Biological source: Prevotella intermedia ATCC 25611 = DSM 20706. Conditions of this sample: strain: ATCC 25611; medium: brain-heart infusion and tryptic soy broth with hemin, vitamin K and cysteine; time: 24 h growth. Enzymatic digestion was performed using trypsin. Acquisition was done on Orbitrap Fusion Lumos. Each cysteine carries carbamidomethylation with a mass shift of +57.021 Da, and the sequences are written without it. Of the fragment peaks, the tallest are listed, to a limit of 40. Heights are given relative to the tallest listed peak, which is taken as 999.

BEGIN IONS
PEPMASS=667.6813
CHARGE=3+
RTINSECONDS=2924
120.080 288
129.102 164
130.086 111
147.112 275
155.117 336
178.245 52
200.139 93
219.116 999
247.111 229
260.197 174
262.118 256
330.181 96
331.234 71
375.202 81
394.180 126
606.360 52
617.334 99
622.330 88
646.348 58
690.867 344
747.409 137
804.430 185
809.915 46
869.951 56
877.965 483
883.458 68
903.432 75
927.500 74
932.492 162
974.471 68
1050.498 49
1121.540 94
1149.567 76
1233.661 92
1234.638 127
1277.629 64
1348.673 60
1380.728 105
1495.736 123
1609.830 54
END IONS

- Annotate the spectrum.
  120.080 is immonium F | 129.102 is y1-H2O | 130.086 is y1-NH3 | 147.112 is y1 | 219.116 is a2 | 247.111 is b2 | 260.197 is y2 | 262.118 is int(FN) | 330.181 is b3-CH4SO | 331.234 is y3 | 375.202 is int(FNI) | 394.180 is b3 | 606.360 is y5 | 617.334 is y11 2+ | 646.348 is prec-CH4SO 3+ | 690.867 is y12 2+ | 747.409 is y13 2+ | 804.430 is y14 2+ | 877.965 is y15 2+ | 927.500 is y16 2+ | 1233.661 is y11 | 1380.728 is y12

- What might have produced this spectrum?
  1. M[Oxidation]VFNIFGADRIDQFAIK [99%]